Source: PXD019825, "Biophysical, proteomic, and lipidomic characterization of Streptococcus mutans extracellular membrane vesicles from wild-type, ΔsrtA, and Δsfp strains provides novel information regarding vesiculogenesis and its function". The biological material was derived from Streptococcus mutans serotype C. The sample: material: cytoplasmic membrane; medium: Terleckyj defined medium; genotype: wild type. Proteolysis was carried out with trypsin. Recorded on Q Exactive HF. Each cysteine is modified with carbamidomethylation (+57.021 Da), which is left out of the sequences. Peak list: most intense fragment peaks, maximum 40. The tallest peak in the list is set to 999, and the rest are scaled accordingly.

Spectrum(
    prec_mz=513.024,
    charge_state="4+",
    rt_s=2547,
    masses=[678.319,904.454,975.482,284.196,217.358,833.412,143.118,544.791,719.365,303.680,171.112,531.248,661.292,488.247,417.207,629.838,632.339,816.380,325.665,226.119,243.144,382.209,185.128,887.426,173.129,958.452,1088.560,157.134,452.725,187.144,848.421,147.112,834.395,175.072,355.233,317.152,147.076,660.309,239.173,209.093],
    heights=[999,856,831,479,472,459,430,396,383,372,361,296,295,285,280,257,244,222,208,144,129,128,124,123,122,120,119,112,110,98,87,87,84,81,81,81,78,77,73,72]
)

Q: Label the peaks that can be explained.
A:
internal IG-CO	143.118
a2	147.076
y1	147.112
internal LA-CO	157.134
internal IG	171.112
b2	175.072
internal LA	185.128
internal NK	243.144
internal IGL	284.196
internal GLLA	355.233
b4	417.207
y8(2+)	452.725
y9(2+)	488.247
b5	531.248
y10(2+)	544.791
y12(2+)	629.838
y5	632.339
b6-H2O	660.309
b6-NH3	661.292
b6	678.319
y6	719.365
y7-NH3	816.380
y7	833.412
b8	848.421
y8-NH3	887.426
y8	904.454
y9-NH3	958.452
y9	975.482
y10	1088.560

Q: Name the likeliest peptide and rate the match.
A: SSNKNFIGLLAANSNENKK (prob. 99%)

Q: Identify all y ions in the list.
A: y1, y5, y6, y7, y8, y9, y10 and y12.